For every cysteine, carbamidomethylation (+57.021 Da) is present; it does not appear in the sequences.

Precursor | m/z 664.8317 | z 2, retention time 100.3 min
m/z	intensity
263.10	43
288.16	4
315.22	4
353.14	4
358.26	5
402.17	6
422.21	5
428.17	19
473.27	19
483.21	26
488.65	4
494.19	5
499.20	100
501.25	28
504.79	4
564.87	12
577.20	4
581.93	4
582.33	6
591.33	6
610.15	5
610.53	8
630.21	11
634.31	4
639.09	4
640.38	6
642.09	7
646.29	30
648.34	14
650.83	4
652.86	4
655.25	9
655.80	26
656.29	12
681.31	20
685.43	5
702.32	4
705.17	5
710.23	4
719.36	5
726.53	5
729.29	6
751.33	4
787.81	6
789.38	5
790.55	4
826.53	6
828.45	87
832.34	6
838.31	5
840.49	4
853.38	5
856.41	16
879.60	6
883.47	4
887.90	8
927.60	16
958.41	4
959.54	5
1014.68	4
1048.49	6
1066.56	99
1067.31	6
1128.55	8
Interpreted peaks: 263.10 [y2], 473.27 [y4], 610.53 [y5], 681.31 [y6], 828.45 [y7], 927.60 [y8], 1014.68 [y9], 1128.55 [y10], 564.87 [y10++], 315.22 [b3], 402.17 [b4], 501.25 [b5], 648.34 [b6], 719.36 [b7], 856.41 [b8], 1066.56 [b10], 358.26 [y3-H2O], 483.21 [b5-H2O], 630.21 [b6-H2O], 702.32 [b7-NH3], 838.31 [b8-H2O], 1048.49 [b10-H2O], 655.80 [parent-H2O++]
Candidates, best first: {"AENSVFAHPLPF": "99%"}
Calculated monoisotopic mass: 1327.6561 Da; Precursor mass error: -5.4 ppm; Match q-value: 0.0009; From protein: aspartate-semialdehyde dehydrogenase (AB1Y20_021501, A0AB34JIF0); Location: 239-250; Species: Prymnesium parvum; Neutral mass: 1327.649 Da; Cleavage: one end was not made by the enzyme; Order not shown by the fragments: A1-E2, P9-L10, P11-F12

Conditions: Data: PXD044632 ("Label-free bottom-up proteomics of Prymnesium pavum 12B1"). The sample was sourced from Prymnesium parvum. Lyophilized cells lysed in urea/SDS buffer, sonicated, reduced (DTT), alkylated (IAA), trypsin digested; nanoLC C18 (150 mm) 183-min gradient, Orbitrap Fusion positive mode, data-dependent HCD with ion-trap MS2. The proteins underwent trypsin digestion. Recorded with CID fragmentation (instrument: Orbitrap Fusion). The fragment scans are low resolution (about ±0.5 m/z).